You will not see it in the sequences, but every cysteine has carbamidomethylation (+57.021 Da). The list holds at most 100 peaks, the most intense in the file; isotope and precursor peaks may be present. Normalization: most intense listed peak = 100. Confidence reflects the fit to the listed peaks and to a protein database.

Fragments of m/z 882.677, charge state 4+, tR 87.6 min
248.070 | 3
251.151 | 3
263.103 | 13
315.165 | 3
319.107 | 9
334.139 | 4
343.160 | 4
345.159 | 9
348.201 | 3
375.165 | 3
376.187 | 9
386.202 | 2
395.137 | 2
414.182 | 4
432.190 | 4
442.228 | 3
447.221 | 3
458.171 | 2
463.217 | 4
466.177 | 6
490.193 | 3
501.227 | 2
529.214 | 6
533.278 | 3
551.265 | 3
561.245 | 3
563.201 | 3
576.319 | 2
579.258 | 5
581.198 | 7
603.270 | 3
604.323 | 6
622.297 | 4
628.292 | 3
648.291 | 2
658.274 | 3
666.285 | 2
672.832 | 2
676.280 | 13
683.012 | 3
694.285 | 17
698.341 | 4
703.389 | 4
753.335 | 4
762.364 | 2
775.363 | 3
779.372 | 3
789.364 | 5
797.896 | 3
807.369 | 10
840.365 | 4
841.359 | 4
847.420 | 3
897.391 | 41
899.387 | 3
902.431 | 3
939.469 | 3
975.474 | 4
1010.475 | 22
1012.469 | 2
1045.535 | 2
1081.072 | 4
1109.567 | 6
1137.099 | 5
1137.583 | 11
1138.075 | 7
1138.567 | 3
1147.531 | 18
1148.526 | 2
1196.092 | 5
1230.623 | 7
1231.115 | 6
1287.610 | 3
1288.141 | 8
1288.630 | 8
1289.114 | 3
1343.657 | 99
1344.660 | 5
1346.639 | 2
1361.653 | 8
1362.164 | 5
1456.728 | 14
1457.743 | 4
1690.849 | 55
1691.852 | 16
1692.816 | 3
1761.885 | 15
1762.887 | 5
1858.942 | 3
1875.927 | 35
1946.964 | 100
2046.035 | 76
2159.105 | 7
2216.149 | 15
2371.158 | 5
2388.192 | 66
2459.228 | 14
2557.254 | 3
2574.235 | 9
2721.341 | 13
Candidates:
* LDFSCAIFDAN[+0.9840]GGLVANAPHLPVHLGSMSTCVR (probable)
Monoisotopic mass: 3526.6796 Da; Explained intensity: 78%; Bonds covered: 22 of 32; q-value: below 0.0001; Source protein: 5-oxoprolinase (SMACR_03136, A0A8S8ZXX1); Location: 811-843; Organism: Sordaria macrospora; Precursor neutral mass: 3526.679 Da; Stretches of unproven order: L1-F3, C5-A6, N11-G12, P19-H20, P22-V23, S29-R33
Assigned peaks: y18 (1946.964) | y12 (1343.657) | y19 (2046.035) | y23 (2388.192) | y15 (1690.849) | y8 (897.391) | y17 (1875.927) | y9 (1010.475) | y10 (1147.531) | b6 (694.285) | y15 isotope (1691.852) | y16 (1761.885) | y21 (2216.149) | y13 (1456.728) | y24 (2459.228) | b6-H2O (676.280) | y26 (2721.341) | internal DF (263.103) | b7 (807.369) | b3 (376.187) | internal SCA (319.107) | internal CAI (345.159) | y25 (2574.235) | y20 (2159.105) | internal FSCA (466.177) | y12 isotope (1344.660) | y23-NH3 (2371.158) | y16 isotope (1762.887) | b7-H2O (789.364) | internal N[+0.9840]GGL (343.160) | b4 (463.217) | y7 (840.365) | y5 (622.297) | y6 (753.335) | y13 isotope (1457.743) | internal SCAI (432.190) | internal FDA (334.139) | internal AIFD (447.221) | a7 (779.372) | internal SC (248.070) | internal HL (251.151) | internal PHL (348.201) | y25-NH3 (2557.254) | internal FSC (395.137) | y10 isotope (1148.526)

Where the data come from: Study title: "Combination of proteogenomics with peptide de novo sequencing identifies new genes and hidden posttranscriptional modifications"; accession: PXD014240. Species sampled: Sordaria macrospora. Experimental condition: strain: R19027 (wild type); genotype: wild type; genome: PRJNA391581; material: mycelium; time: 7 days; medium: BMM liquid medium; method: trypsin digestion, pH 8. The peptides result from digestion with trypsin.